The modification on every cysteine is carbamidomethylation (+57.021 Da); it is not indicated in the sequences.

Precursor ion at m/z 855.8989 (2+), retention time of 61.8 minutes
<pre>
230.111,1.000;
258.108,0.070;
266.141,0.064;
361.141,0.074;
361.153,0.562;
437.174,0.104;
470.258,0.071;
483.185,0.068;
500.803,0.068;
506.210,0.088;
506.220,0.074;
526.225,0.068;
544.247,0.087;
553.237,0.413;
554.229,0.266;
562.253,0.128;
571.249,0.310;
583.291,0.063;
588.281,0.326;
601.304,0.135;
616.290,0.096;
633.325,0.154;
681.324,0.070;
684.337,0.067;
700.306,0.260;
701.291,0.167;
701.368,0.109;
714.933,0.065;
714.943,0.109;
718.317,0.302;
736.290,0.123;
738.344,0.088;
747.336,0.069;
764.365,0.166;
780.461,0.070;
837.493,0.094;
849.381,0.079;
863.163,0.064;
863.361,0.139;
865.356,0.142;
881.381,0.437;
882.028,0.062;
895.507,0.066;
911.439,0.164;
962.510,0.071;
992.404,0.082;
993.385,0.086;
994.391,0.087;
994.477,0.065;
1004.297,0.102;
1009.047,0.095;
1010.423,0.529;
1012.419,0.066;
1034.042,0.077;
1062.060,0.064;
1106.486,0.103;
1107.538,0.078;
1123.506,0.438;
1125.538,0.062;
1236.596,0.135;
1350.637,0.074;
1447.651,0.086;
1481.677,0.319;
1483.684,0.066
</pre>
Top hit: EQQNAFYEILNMPN, probability 95%
Chemical formula: C75H111N19O25S | Theoretical neutral mass: 1709.7719 Da | Mass error: +6.6 ppm | Bond coverage: 9 of 13 | Termini: one end was not made by the enzyme | Order not shown by the fragments: E1-Q2, Q3-A5, P13-N14
Explained peaks: 230.111 y2, 258.108 b2, 361.153 y3, 470.258 internal-EILN, 483.185 b4-17, 553.237 b5-18, 571.249 b5, 588.281 y5, 684.337 y6-17, 700.306 b6-18, 701.291 b6-17, 701.368 y6, 718.317 b6, 863.361 b7-18, 881.381 b7, 992.404 b8-18, 1010.423 b8, 1106.486 b9-17, 1123.506 b9, 1236.596 b10, 1350.637 b11, 1481.677 b12

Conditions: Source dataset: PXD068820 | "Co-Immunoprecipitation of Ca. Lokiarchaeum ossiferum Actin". Sample: Candidatus Lokiarchaeum ossiferum. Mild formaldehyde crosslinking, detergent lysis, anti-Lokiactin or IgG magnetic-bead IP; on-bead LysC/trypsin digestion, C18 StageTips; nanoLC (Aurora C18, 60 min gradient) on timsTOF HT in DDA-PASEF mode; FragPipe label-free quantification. Experimental condition: material: formaldehyde-crosslinked cell lysate; treatment: anti-Lokiactin antibody pull-down; extract: immunoprecipitation, on-bead digest. Cleaved with trypsin. Acquisition was done on timsTOF HT.